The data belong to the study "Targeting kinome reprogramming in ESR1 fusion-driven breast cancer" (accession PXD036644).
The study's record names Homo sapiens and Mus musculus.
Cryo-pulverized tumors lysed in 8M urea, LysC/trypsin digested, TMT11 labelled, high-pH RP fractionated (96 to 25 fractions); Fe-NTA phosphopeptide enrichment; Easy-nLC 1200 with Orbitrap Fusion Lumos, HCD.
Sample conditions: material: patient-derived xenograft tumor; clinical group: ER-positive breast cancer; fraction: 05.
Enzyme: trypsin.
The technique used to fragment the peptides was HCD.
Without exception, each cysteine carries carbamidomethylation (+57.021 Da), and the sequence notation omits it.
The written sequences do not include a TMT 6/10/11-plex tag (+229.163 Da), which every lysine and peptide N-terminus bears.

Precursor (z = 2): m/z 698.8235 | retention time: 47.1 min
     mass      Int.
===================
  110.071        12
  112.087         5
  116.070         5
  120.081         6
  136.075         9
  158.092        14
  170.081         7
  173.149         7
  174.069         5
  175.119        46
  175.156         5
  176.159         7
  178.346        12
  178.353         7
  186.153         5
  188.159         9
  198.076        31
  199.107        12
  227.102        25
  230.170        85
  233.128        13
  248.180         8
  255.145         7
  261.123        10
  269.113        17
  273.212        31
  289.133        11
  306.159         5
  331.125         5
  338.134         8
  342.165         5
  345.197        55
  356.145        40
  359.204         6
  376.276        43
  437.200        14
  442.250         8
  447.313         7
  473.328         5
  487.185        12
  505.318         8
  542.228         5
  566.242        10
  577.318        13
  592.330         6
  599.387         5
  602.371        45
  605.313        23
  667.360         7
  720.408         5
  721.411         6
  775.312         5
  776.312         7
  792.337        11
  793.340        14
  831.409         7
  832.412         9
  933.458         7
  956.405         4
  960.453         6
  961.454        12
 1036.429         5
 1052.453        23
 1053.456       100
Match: DPYPEEMMR, probability 0.99
Molecular formula: C57[13C]4H94N13[15N]O19S2 | Calculated monoisotopic mass: 1395.6366 Da | Bonds covered: 7 of 8 | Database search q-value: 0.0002 | Protein match: Tight junction protein 1 (TJP1, Q07157) | Residues: 1006-1014 | Taxon: Homo sapiens | Neutral mass: 1395.632 Da | Residues whose order the peaks leave open: P4-E5
Peak identities:
  175.12 y1
  306.16 y2
  437.20 y3
  566.24 y4
  792.34 y6
  1052.45 y8
  345.20 b1
  442.25 b2
  605.31 b3
  831.41 b5
  960.45 b6
  158.09 y1-NH3
  289.13 y2-NH3
  775.31 y6-NH3
  577.32 a3
  338.13 int PEE-H2O
  356.15 int PEE
  487.19 int PEEM
  112.09 imm(R-NH3)
  136.08 imm(Y)
  230.17 whole tag